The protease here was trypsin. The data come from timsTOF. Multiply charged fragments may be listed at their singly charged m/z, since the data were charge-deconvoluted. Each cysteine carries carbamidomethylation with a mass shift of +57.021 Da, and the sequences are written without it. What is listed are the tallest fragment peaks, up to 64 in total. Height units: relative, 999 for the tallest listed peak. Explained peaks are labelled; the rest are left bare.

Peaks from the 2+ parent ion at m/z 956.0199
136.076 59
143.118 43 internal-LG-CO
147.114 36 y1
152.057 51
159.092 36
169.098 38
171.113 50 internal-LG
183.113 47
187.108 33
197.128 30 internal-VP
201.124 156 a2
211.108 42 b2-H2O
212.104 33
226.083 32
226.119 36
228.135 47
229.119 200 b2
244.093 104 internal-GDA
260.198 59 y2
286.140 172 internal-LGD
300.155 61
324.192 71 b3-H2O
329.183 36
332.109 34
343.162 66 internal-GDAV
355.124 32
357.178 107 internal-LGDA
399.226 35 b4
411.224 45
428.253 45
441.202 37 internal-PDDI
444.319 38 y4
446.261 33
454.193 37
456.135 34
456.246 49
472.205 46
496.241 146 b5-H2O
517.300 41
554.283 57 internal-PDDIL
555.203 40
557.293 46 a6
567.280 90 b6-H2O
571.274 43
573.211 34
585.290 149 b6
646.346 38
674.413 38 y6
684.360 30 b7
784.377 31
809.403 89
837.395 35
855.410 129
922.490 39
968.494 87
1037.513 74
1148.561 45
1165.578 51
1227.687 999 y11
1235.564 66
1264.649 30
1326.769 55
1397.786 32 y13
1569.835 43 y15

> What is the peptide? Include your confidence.
EVLGDAVPDDILTEAILK, probability 0.99

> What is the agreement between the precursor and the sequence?
Calculated m/z: 956.0197; error: +0.2 ppm.

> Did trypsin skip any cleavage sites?
Zero.

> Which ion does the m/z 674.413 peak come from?
m/z 674.413 corresponds to y6, i.e. the last 6 residues (TEAILK), charge 1+.

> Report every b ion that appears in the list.
b2, b4, b6 and b7.